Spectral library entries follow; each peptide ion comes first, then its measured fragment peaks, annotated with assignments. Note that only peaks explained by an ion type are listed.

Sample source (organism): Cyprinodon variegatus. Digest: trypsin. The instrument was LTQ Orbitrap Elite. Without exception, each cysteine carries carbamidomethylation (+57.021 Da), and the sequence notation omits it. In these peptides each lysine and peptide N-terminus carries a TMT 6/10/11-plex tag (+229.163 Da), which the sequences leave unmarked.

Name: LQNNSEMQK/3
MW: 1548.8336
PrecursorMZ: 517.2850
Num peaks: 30
101.071 9 imm. Q
102.055 16 imm. E
104.053 27 imm. M
189.087 5 internal SE-CO
199.071 5 internal SE-H2O
217.081 5 internal SE
230.169 100 whole tag
315.259 35 a1
343.254 83 b1
376.275 92 y1
443.316 15 a2
471.312 82 b2
486.323 5 y2-H2O
487.307 48 y2-NH3
504.333 76 y2
557.360 19 a3
568.328 9 b3-NH3
585.354 66 b3
635.373 51 y3
671.402 16 a4
682.371 13 b4-NH3
699.397 34 b4
746.405 6 y4-H2O
758.435 13 a5
764.413 10 y4
768.419 11 b5-H2O
786.429 21 b5
887.474 14 a6
898.442 4 b6-NH3
915.471 15 b6
Conf.: near certain

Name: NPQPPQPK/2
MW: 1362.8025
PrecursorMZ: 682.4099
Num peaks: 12
230.170 95 whole tag
316.219 30 a1
344.213 72 b1
376.273 13 y1
398.249 23 y5^2
441.266 16 b2
473.328 100 y2
541.329 35 a3
569.325 34 b3
584.360 17 y3-NH3
698.437 43 y4
795.492 87 y5
Conf.: near certain